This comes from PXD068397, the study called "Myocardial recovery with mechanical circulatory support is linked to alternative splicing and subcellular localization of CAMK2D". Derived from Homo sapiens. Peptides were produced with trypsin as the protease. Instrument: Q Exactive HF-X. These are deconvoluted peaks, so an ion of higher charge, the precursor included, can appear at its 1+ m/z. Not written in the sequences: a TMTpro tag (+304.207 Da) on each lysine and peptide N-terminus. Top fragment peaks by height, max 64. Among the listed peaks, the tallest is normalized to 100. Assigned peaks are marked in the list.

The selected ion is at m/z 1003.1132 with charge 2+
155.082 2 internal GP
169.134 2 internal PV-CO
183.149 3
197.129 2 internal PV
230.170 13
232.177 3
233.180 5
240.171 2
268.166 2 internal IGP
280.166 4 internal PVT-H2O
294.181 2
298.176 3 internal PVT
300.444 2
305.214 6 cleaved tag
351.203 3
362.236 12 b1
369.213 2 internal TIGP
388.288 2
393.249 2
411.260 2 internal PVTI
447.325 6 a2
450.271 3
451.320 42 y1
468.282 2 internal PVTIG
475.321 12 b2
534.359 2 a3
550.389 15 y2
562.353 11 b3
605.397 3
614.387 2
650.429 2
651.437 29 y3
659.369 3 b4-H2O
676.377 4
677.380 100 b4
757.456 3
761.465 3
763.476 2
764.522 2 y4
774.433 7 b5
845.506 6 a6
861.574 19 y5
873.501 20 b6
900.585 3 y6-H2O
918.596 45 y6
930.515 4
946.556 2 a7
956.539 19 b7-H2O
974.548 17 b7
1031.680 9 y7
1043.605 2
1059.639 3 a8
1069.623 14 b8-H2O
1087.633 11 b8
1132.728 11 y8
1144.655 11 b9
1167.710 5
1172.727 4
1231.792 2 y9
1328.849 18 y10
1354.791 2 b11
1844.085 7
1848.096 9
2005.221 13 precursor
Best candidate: GLSDPVTIGPITVK
ID confidence: 99%
Other candidates: none
Precursor mass error: +0.1 ppm
Backbone bonds with an ion: 13 of 13
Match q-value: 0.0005
Protein match: Titin (TTN, Q8WZ42)
Species: Homo sapiens
Residues whose order the peaks leave open: none